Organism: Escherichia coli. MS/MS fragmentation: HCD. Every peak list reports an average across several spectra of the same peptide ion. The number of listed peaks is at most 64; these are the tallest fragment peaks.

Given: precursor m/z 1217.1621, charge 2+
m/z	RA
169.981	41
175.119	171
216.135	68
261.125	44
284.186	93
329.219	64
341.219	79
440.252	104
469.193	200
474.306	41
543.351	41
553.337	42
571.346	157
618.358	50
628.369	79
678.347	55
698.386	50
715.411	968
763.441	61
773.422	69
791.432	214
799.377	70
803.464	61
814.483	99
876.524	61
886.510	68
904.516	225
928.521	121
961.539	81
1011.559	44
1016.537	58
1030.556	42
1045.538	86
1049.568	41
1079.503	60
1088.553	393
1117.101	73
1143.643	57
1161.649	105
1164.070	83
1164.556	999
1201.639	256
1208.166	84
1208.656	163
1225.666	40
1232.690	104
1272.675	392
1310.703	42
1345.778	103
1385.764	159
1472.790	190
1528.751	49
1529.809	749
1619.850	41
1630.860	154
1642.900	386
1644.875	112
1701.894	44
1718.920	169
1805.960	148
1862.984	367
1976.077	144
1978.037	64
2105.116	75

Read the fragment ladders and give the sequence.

The precursor is at m/z 1217.1621, its charge is 2+, and its neutral mass is 2432.310 Da.

Starting from water plus a proton (19.018), the y series reads from the C-terminus:
y1 175.119: +156.101 = R
y? 474.306: +299.187 = an unread stretch
y? 618.358: +144.052 = a mass that would fit G + S
y? 715.411: +97.053 = P
y? 814.483: +99.072 = V
y? 928.521: +114.038 = N
y? 1088.553: +160.032 = a mass that would fit C + G
y? 1201.639: +113.086 = L/I
y? 1272.675: +71.036 = A
y? 1385.764: +113.089 = L/I
y? 1472.790: +87.026 = S
y? 1529.809: +57.019 = G
y? 1642.900: +113.091 = L/I
y? 1805.960: +163.060 = Y
y? 1862.984: +57.024 = G
y? 1976.077: +113.093 = L/I
y? 2105.116: +129.039 = E
Last y -> MH+ (whole peptide): 328.20 = an unread stretch

b series, N-terminal end first, starting from the mass of a proton (1.007):
b? 329.219: +328.212 = an unread stretch
b? 571.346: +242.127 = a mass that would fit E + L/I, or K + N
b? 628.369: +57.023 = G
b? 791.432: +163.063 = Y
b? 904.516: +113.084 = L/I
b? 961.539: +57.023 = G
b? 1161.649: +200.110 = a mass that would fit L/I + S, or T + V
b? 1232.690: +71.041 = A
b? 1345.778: +113.088 = L/I
b? 1619.850: +274.072 = an unread stretch
b? 1718.920: +99.070 = V

The steps fix <328.212>ELGYLGSLAL<160.032>NVP<144.052><299.187>R, where a mass stands for residues that they leave open. Any L could be I.

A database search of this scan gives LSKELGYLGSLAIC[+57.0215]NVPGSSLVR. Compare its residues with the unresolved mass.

LSK weighs 328.211, for the gap of 328.212.
C[+57.0215] weighs 160.031, for the gap of 160.032.
GS weighs 144.053, for the gap of 144.052.
SLV weighs 299.185, for the gap of 299.187.
Its calculated mass is 2432.310 Da, and the precursor gives 2432.310.

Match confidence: high
Ions assigned:
ion	m/z
y7	715.411
y15	1529.809
y10	1088.553
y12	1272.675
y16	1642.900
y18	1862.984
y11	1201.639
b8	904.516
b7	791.432
y14	1472.790
y1	175.119
b16	1718.920
precursor-NH3++	1208.656
y13	1385.764
b5	571.346
y17	1805.960
y19	1976.077
y9	928.521
b11	1161.649
b12	1232.690
b4-H2O	440.252
b13	1345.778
y8	814.483
precursor-H2O++	1208.166
b9	961.539
b6	628.369
y20	2105.116
y21++	1117.101
b7-H2O	773.422
b8-H2O	886.510
internal-SK	216.135
b3	329.219
a7	763.441
a8	876.524
b11-H2O	1143.643
y7-NH3	698.386
y6	618.358
b16-NH3	1701.894
b5-H2O	553.337
b10-H2O	1030.556
a5	543.351
b15	1619.850
y4	474.306